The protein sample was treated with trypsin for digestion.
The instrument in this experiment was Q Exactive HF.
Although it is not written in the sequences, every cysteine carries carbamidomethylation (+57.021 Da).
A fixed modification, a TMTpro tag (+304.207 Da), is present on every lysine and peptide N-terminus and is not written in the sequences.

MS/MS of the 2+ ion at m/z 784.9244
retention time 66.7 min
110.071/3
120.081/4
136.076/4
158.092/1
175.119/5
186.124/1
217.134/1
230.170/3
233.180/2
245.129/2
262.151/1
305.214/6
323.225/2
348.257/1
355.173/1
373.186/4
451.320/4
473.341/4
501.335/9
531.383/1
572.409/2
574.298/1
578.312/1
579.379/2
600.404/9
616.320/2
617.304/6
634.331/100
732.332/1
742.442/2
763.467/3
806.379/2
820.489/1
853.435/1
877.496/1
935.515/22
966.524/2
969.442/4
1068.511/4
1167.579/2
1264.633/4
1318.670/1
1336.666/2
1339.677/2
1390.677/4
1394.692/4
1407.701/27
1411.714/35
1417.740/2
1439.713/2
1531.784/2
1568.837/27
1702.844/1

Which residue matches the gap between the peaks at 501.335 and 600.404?
Here the gap is 99.069, a match for valine (V) with its residue mass of 99.068.

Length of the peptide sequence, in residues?
11 amino acid residues.

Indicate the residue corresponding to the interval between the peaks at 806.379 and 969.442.
With a residue mass of 163.063, tyrosine (Y) matches the gap of 163.063.

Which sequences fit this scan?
{"PVVYGDPFQSR": "99%"}

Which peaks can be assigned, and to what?
  634.331 y5+
  1568.837 precursor+
  935.515 b6+
  501.335 b2+
  600.404 b3+
  305.214 whole tag
  617.304 y5-NH3+
  175.119 y1+
  969.442 y8+
  373.186 y3-NH3+
  136.076 imm(Y)
  473.341 a2+
  1068.511 y9+
  120.081 imm(F)
  763.467 b4+
  616.320 y5-H2O+
  806.379 y7+
  572.409 a3+
  1167.579 y10+
  245.129 internal-PF
  820.489 b5+
  217.134 internal-PF-CO
  158.092 y1-NH3+
  262.151 y2+
  732.332 y6-NH3+

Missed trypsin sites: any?
No.